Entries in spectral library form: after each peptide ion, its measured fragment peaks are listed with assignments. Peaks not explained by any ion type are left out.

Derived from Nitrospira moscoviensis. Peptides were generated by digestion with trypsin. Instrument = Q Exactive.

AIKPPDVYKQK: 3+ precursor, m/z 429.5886
101.072 -- 5 = immonium Q
129.103 -- 100 = y1-H2O
130.087 -- 9 = y1-NH3
136.076 -- 12 = immonium Y
147.113 -- 14 = y1
157.134 -- 53 = a2
185.129 -- 6 = b2
257.161 -- 8 = y2-H2O
258.143 -- 8 = y2-NH3
275.171 -- 7 = y2
310.140 -- 16 = int. PPD
312.155 -- 4 = int. PDV
403.268 -- 7 = y3
409.207 -- 3 = int. PPDV
420.224 -- 5 = int. YKQ
438.235 -- 6 = int. KPPD
439.243 -- 8 = y7 2+
478.765 -- 4 = y8-H2O 2+
479.262 -- 5 = y8-H2O 2+ isotope
487.770 -- 23 = y8 2+
566.330 -- 9 = y4
572.275 -- 3 = int. PPDVY
622.354 -- 3 = b6
665.399 -- 4 = y5
700.369 -- 7 = int. PPDVYK
780.429 -- 3 = y6
877.479 -- 14 = y7
974.535 -- 7 = y8
Confidence in the match: 0.99